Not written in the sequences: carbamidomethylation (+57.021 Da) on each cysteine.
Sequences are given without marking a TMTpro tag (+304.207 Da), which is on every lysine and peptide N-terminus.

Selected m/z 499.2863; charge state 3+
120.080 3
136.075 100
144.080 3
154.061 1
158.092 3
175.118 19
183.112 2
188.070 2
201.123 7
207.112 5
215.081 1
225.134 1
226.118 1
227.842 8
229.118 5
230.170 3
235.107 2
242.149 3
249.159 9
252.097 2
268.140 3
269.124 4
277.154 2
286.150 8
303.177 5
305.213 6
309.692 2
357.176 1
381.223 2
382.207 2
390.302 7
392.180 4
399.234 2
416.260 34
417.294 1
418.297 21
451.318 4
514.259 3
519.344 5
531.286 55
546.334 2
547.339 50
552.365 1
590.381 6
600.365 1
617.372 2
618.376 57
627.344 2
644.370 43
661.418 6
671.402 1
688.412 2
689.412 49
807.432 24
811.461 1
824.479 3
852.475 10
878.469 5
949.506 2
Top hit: LEAAYLDLQR
Probability: 0.99
Next best: none found
Molecular formula: C61[13C]7H111N15[15N]2O20; Error: +0.3 ppm; Matched intensity: 92%; Bond coverage: 9 of 9; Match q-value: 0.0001; From protein: Tubulin-specific chaperone A (TBCA, O75347); Measured neutral mass: 1494.837 Da
Annotation:
120.080 3 ?
136.075 100 imm(Y)
144.080 3 ?
154.061 1 ?
158.092 3 y1-NH3
175.118 19 y1
183.112 2 ?
188.070 2 ?
201.123 7 int LD-CO
207.112 5 int AY-CO
215.081 1 ?
225.134 1 ?
226.118 1 ?
227.842 8 ?
229.118 5 int LD
230.170 3 ?
235.107 2 int AY
242.149 3 int LQ
249.159 9 int YL-CO
252.097 2 ?
268.140 3 ?
269.124 4 ?
277.154 2 int YL
286.150 8 y2-NH3
303.177 5 y2
305.213 6 whole tag
309.692 2 ?
357.176 1 int DLQ
381.223 2 ?
382.207 2 ?
390.302 7 a1
392.180 4 int YLD
399.234 2 y3-NH3
416.260 34 y3
417.294 1 ?
418.297 21 b1
451.318 4 ?
514.259 3 y4-NH3
519.344 5 a2
531.286 55 y4
546.334 2 ?
547.339 50 b2
552.365 1 ?
590.381 6 a3
600.365 1 b3-H2O
617.372 2 ?
618.376 57 b3
627.344 2 y5-NH3
644.370 43 y5
661.418 6 a4
671.402 1 b4-H2O
688.412 2 ?
689.412 49 b4
807.432 24 y6
811.461 1 ?
824.479 3 a5
852.475 10 b5
878.469 5 y7
949.506 2 y8

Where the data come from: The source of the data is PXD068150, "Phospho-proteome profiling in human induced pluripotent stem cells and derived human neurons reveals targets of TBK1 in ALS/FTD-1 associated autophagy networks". The sample analysed here came from Homo sapiens. Experimental condition: method: TMTpro 18-plex, Orbitrap HCD MS2. Digestion protease: trypsin. Frag. method: HCD.